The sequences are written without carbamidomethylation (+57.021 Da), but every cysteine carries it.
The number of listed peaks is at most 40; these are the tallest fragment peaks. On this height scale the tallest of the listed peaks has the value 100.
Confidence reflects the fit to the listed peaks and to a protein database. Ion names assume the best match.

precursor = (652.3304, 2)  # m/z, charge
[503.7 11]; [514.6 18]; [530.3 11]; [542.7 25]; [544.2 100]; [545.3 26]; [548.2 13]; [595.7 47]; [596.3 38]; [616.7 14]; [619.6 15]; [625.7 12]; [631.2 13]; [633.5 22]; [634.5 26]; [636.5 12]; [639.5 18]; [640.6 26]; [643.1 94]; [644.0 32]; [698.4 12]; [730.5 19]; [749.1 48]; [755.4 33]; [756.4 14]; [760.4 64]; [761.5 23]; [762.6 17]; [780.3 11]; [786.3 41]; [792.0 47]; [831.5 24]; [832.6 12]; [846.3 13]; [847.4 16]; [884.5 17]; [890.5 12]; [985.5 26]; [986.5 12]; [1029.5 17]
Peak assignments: 544.2 y5, 730.5 y7 +AD, 831.5 y8 +T, 595.7 y11++ +PDF, 760.4 b7, 643.1 precursor-H2O++, 545.3 y5 iso1, 761.5 b7 iso1, 832.6 y8 iso1
Proposed sequence: LPDFTADPNVSK
How sure: probable, 90%
Bond coverage: 4 of 11
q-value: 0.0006
Stretches of unproven order: P2-F4, A6-D7, P8-K12

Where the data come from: The analysed material came from Magallana gigas. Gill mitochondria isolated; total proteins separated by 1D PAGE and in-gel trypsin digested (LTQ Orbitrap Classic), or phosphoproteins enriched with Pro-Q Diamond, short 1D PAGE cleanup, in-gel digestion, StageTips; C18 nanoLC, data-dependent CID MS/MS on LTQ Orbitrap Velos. Recorded for this sample: material: gill mitochondria; extract: phosphoprotein-enriched mitochondrial proteins. The peptides result from digestion with trypsin. Low-resolution MS/MS; allow 0.5 m/z on fragment masses.